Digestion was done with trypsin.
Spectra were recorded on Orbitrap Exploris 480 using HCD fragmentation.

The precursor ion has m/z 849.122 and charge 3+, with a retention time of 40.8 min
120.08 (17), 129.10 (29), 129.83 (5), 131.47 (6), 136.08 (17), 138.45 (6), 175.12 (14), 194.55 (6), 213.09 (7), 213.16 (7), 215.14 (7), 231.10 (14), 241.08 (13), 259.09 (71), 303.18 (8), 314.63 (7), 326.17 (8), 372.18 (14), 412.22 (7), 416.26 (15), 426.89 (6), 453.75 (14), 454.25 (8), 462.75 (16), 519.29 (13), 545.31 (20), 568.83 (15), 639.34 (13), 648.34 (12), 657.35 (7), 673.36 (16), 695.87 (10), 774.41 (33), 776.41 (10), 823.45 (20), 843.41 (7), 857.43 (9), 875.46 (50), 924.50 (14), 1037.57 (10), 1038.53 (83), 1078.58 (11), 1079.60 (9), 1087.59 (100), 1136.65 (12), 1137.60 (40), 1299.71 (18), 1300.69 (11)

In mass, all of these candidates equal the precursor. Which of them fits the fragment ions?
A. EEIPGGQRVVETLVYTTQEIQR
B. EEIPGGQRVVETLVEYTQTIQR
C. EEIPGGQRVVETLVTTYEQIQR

Choose A, EEIPGGQRVVETLVYTTQEIQR. Matches (b and y ions) = 13 for A, 9 for B and 10 for C.

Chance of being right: 0.99
Annotated peaks: 136.08 Y immonium, 175.12 y1, 213.16 int(LV), 215.14 int(TL), 231.10 a2, 241.08 b2-H2O, 259.09 b2, 303.18 y2, 372.18 b3, 416.26 y3, 545.31 y4, 639.34 b12-H2O++, 648.34 b12++, 673.36 y5, 695.87 b13-H2O++, 774.41 y6, 875.46 y7, 1038.53 y8, 1078.58 y19-H2O++, 1087.59 y19++, 1137.60 y9